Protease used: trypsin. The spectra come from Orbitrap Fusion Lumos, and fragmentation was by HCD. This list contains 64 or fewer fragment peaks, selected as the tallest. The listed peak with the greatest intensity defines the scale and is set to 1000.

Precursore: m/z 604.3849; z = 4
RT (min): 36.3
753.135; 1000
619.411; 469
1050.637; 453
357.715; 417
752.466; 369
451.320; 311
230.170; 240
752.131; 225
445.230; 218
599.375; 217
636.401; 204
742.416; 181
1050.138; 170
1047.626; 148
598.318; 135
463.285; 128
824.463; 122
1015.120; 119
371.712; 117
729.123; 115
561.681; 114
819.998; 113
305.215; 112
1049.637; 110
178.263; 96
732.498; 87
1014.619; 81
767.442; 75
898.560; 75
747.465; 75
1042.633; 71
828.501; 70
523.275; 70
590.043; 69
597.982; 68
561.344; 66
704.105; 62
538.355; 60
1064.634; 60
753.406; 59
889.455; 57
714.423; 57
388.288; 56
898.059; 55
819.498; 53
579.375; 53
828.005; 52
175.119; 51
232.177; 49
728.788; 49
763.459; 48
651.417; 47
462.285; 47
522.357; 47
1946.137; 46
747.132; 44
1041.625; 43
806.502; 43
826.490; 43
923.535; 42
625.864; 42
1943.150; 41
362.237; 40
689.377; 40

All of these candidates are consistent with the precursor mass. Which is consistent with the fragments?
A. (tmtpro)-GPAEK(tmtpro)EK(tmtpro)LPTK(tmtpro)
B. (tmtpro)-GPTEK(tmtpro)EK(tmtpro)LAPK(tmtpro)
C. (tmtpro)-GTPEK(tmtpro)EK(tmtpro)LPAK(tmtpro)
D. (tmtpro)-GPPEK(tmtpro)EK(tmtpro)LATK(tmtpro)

The answer is C.

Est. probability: 0.99
Peak identities: 451.320: y1, 522.357: y2, 619.411: y3, 732.498: y4, 651.417: y9^3, 362.237: b1, 463.285: b2, 689.377: b4, 561.344: b5^2, 625.864: b6^2, 561.681: b7^3, 898.560: b8^2, 599.375: b8^3, 305.215: whole tag